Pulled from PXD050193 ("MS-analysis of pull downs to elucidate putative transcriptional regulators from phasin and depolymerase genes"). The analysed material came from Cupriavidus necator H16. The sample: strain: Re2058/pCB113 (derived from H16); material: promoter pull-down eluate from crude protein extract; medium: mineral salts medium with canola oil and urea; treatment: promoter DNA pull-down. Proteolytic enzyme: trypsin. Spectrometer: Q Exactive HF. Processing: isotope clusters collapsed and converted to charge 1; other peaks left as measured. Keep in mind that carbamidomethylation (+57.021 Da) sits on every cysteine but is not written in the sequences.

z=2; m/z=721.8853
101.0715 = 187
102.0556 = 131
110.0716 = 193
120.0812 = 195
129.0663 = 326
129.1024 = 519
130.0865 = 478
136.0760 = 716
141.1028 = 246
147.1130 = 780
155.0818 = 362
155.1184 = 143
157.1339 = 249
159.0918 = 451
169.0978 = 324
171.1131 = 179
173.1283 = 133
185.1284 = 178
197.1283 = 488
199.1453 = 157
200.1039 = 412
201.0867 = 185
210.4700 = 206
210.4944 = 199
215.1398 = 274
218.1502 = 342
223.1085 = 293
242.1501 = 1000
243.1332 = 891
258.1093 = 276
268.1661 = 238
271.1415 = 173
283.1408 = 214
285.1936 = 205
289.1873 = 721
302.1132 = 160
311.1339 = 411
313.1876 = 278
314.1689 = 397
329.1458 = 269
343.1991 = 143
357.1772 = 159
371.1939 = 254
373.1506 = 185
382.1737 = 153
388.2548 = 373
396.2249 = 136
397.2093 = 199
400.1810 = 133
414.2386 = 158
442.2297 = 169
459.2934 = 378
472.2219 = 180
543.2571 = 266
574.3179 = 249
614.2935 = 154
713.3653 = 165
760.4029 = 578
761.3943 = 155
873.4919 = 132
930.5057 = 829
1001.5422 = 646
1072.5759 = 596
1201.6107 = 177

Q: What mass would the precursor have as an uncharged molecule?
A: 1441.756 Da, calculated as (m/z − 1.00728) × 2.

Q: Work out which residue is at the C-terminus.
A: The residue is lysine (K).

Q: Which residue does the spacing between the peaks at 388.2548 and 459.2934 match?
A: Difference 71.0386, in line with alanine (A) (residue mass 71.0371).

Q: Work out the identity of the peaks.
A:
* 147.1130 = y1
* 218.1502 = y2
* 289.1873 = y3
* 388.2548 = y4
* 459.2934 = y5
* 574.3179 = y6
* 760.4029 = y7
* 873.4919 = y8
* 930.5057 = y9
* 1001.5422 = y10
* 1072.5759 = y11
* 1201.6107 = y12
* 129.0663 = b2
* 242.1501 = b3
* 371.1939 = b4
* 442.2297 = b5
* 129.1024 = y1-H2O
* 130.0865 = y1-NH3
* 101.0715 = a2
* 343.1991 = a4
* 414.2386 = a5
* 713.3653 = precursor-NH3++
* 157.1339 = int(AL-CO)
* 171.1131 = int(GL)
* 185.1284 = int(AL)
* 200.1039 = int(AAG)
* 201.0867 = int(EA)
* 215.1398 = int(LE-CO)
* 243.1332 = int(LE)
* 302.1132 = int(WD)
* 313.1876 = int(AAGL)
* 314.1689 = int(ALE)
* 329.1458 = int(EAAG)
* 357.1772 = int(DAVA)
* 373.1506 = int(WDA)
* 472.2219 = int(GLWD)
* 102.0556 = immonium E
* 159.0918 = immonium W

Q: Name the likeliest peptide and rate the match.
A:
1) GALEAAGLWDAVAAK: 99%

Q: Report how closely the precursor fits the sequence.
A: Referenced to the computed m/z of 721.8855, the error is -0.3 ppm.